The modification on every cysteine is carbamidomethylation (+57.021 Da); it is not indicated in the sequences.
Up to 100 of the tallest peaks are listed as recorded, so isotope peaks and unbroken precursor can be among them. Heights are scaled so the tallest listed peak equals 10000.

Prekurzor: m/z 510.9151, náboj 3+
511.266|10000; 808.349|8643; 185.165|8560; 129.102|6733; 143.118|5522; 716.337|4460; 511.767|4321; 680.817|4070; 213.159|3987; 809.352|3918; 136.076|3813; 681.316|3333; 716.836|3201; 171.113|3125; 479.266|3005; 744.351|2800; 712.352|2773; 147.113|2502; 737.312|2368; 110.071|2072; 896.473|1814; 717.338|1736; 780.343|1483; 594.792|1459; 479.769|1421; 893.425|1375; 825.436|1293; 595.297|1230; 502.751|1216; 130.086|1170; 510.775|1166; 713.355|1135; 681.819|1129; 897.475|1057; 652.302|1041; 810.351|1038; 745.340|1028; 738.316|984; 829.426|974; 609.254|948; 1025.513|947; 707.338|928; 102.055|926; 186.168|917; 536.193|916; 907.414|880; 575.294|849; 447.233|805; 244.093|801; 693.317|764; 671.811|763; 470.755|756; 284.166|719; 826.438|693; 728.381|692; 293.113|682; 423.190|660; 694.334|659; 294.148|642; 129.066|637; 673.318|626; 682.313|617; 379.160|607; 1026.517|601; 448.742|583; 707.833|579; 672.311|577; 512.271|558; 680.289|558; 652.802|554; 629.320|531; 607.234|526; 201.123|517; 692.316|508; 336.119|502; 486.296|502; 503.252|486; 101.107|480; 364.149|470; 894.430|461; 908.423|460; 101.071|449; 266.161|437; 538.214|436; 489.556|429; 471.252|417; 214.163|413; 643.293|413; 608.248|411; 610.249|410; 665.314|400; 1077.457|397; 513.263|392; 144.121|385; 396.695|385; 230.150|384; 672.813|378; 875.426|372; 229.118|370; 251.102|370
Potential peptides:
- VAGDYEAIHQYHK, almost certain, 99%
Modified residues: none
Molecular formula: C69H99N19O21
Monoisotopic mass: 1529.7263 Da
Share of listed intensity explained: 45%
Cleavages seen: 11 of 12
Neutral mass: 1529.723 Da
Order not fixed by the main ion series: Y11-H12
Ions assigned:
101.071	immonium Q
101.107	immonium K
102.055	immonium E
110.071	immonium H
129.102	y1-18
130.086	y1-17
136.076	immonium Y
143.118	a2
144.121	a2 13C
147.113	y1
171.113	b2
244.093	int AGD
266.161	y2-18
336.119	int GDY
364.149	int YEA
447.233	y3
448.742	y7(2+)
513.263	y8(2+)
575.294	y4
594.792	y9(2+)
595.297	y9(2+) 13C
652.302	y10(2+)
652.802	y10(2+) 13C
671.811	y11-18(2+)
672.311	y11-18(2+) 13C
672.813	y11-18(2+) 13C2
680.817	y11(2+)
681.316	y11(2+) 13C
681.819	y11(2+) 13C2
707.338	y12-18(2+)
712.352	y5
713.355	y5 13C
716.337	y12(2+)
716.836	y12(2+) 13C
717.338	y12(2+) 13C2
825.436	y6
826.438	y6 13C
896.473	y7
897.475	y7 13C
1025.513	y8
1026.517	y8 13C
Looks chimeric with: LVAGAADM[+15.9949]EK/2 at m/z 510.75, with b2 213.159, y3 423.190, y4 538.214, y5 609.254, y6 680.289, y7 737.312, y8 808.349, y9 907.414

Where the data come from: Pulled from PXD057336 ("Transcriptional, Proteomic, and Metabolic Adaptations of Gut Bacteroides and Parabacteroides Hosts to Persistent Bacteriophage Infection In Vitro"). Proteolytic enzyme: trypsin. The fragmentation method was HCD, and the measurements were made on Orbitrap Exploris 480.